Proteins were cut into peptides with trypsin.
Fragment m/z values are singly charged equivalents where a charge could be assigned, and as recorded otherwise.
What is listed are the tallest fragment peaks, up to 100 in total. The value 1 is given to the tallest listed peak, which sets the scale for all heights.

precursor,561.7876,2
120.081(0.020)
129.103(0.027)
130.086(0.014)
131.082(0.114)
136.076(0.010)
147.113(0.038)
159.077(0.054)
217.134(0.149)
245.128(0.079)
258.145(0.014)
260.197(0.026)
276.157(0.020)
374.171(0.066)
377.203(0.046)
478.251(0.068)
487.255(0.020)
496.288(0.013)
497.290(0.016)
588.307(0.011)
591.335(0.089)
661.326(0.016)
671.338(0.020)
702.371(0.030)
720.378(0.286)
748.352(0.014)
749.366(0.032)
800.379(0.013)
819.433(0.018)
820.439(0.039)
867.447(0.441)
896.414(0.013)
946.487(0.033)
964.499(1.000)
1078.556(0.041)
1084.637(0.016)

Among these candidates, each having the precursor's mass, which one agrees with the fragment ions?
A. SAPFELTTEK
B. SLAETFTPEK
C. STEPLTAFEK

A.

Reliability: 99%
Fragment assignments:
964.50 → y8
867.45 → y7
720.38 → y6
217.13 → internal-PF-CO
131.08 → a2
591.34 → y5
245.13 → internal-PF
478.25 → y4
374.17 → internal-PFE
159.08 → b2
377.20 → y3
147.11 → y1
946.49 → y8-H2O
702.37 → y6-H2O
129.10 → y1-H2O
276.16 → y2
487.26 → internal-PFEL
120.08 → imm(F)
258.15 → y2-H2O
130.09 → y1-NH3
588.31 → internal-PFELT